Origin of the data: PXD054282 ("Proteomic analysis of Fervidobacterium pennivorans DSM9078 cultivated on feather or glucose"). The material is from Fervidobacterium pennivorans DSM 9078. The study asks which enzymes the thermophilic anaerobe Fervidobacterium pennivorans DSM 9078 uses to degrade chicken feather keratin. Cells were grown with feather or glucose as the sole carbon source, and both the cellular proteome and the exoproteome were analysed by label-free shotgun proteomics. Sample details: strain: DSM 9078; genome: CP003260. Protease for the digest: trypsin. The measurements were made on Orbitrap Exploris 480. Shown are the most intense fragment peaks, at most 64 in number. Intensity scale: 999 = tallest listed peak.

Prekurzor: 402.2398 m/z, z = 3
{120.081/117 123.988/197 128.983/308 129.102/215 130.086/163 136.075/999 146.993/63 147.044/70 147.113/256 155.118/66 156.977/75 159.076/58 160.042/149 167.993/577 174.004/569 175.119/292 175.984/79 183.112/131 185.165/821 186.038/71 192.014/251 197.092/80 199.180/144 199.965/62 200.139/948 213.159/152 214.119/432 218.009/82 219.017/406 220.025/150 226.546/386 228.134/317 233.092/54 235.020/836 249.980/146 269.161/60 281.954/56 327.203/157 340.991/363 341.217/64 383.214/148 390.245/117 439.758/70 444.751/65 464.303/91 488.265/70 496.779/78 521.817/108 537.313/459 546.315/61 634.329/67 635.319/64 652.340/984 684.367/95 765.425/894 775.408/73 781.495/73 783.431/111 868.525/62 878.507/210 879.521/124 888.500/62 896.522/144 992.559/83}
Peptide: IVNLIDFSKR
Est. probability: 99%
Mods: none; Calculated mass: 1203.6976 Da; Mass error: +0.0 ppm; Cleavages seen: 8 of 9; Source protein: CheY-like receiver domain-containing protein (Ferpe_1330, H9UD14); Location: 317-326; Taxon: Fervidobacterium pennivorans; Order not shown by the fragments: S8-K9
Explained peaks: {"120.08": "imm(F)", "175.12": "y1", "185.17": "a2", "213.16": "b2", "269.16": "y4++", "327.20": "b3", "341.22": "int NLI", "383.21": "y6++", "390.25": "y3", "439.76": "y7++", "488.27": "y8-NH3++", "496.78": "y8++", "537.31": "y4", "546.32": "y9++", "634.33": "y5-H2O", "635.32": "y5-NH3", "652.34": "y5", "765.43": "y6", "878.51": "y7", "992.56": "y8"}